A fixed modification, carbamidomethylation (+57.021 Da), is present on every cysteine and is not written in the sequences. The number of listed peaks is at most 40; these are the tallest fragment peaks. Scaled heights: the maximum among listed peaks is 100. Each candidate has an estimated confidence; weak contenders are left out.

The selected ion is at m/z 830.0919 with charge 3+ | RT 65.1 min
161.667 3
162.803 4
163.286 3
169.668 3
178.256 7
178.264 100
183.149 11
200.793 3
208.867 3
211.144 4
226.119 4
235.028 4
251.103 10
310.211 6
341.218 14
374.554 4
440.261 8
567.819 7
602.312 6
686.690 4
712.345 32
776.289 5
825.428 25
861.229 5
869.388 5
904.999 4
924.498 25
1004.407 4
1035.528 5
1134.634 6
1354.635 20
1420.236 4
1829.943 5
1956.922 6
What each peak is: 341.218 y3 +PPK; 712.345 y6 +PCN; 1134.634 y10; 567.819 y10++; 825.428 b7; 924.498 b8 +V; 1354.635 b12; 1035.528 b9-H2O; 310.211 int(PIV)
Candidate: EKIDPLEVEEGDPIVLPCNPPK, probability 60%
Neutral mass: 2487.254 Da

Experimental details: The sample: organism: Papio (baboon). Enzymatic digestion was performed using trypsin. Spectra were recorded on Orbitrap Fusion Lumos using HCD fragmentation.